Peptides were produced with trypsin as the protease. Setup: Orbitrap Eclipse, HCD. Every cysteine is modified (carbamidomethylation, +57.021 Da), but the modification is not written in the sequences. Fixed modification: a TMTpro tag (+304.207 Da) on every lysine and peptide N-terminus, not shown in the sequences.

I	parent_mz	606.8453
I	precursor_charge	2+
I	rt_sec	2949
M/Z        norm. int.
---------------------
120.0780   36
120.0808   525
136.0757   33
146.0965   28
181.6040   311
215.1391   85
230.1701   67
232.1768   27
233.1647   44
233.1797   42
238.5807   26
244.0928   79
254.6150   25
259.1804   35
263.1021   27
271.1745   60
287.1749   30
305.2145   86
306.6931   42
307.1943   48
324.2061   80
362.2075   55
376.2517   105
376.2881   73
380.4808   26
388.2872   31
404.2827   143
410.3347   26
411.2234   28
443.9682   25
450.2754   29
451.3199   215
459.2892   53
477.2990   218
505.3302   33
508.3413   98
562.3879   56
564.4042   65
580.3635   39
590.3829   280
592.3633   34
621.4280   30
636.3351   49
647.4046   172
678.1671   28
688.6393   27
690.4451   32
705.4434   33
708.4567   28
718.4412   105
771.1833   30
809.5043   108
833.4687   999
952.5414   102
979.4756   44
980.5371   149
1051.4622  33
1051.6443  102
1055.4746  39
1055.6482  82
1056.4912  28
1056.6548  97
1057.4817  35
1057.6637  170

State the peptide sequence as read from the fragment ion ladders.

Precursor m/z 606.8453 at 2+ works out to 1211.676 Da neutral mass.

Starting from a proton (1.007), the b series reads from the N-terminus:
b1 376.2517: +375.2444 = A with the terminal +304.21
b2 477.2990: +101.0473 = T
b3 590.3829: +113.0839 = L/I
b4 647.4046: +57.0217 = G
b5 718.4412: +71.0366 = A
b6 833.4687: +115.0275 = D
b7 980.5371: +147.0684 = F
What is left from the last b ion to MH+ less water: 214.14 = a gap that may be L/I + T (this step gives no order)

Reading, N- to C-terminus: ATLGADF[214.14 Da] (unresolved stretches are given as masses). L stands for leucine or isoleucine, which have the same mass.

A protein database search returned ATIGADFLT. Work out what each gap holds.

The gap of 214.14 is LT, calculated 214.132.
Total: 1211.672 Da calculated, 1211.676 Da from the precursor.

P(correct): 99%
Marked peaks:
833.4687 b6
120.0808 immonium F
590.3829 b3
477.2990 b2
647.4046 b4
980.5371 b7
718.4412 b5
376.2517 b1
952.5414 a7
305.2145 cleaved tag
215.1391 y2-18
244.0928 internal GAD
562.3879 a3
362.2075 y3-18
459.2892 b2-18
690.4451 a5
263.1021 internal DF